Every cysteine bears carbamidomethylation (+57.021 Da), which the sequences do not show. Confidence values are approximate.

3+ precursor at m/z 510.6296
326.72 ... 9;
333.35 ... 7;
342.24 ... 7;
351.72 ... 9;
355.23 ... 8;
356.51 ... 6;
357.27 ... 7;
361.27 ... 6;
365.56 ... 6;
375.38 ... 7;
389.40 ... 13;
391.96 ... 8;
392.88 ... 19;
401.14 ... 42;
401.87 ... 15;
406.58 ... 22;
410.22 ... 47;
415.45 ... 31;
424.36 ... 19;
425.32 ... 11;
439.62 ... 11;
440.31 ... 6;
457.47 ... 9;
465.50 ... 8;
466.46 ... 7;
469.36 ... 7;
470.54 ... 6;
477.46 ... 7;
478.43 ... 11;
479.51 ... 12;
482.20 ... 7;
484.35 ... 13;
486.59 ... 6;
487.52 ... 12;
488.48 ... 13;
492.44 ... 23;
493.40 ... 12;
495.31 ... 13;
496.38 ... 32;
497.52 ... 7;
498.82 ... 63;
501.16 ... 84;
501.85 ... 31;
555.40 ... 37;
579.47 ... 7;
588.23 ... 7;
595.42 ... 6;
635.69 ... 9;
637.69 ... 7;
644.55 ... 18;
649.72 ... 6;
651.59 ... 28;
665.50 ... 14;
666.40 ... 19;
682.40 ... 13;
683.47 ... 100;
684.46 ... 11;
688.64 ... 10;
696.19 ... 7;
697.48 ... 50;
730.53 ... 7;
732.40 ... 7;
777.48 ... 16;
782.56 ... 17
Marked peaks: 342.24: y6 2+, 355.23: y3, 391.96: y7 2+, 415.45: b7-H2O 2+, 424.36: b7 2+, 465.50: y8 2+ or y12 3+, 469.36: b4-H2O, 484.35: y4, 487.52: b4, 488.48: b8 2+, 555.40: y5, 683.47: y6, 684.46: y6 isotope, 688.64: b12 2+ or y12-H2O 2+, 697.48: y12 2+, 730.53: b6-H2O, 782.56: y7
First choice: K[Label:13C(6)15N(2)]DK[Label:13C(6)15N(2)]VNFVQAEVTK[Label:13C(6)15N(2)]
Match probability: 99%
Formula: C49[13C]18H112N12[15N]6O21
Precursor mass error: -0.4 ppm
Intensity explained: 33%
Protein match: Type II NADH:quinone oxidoreductase (SAV0941, Q99VE0)
Species: Staphylococcus aureus
Measured neutral mass: 1528.867 Da
Residues the ladder does not order: D2-V4, N5-F6, V11-K13

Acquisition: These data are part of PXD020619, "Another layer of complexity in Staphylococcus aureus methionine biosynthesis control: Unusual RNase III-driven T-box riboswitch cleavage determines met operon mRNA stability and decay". This sample is of Staphylococcus aureus subsp. aureus str. Newman origin. Digestion: trypsin. Frag. method: CID. Fragment masses are of low resolution, good to about 0.5 m/z.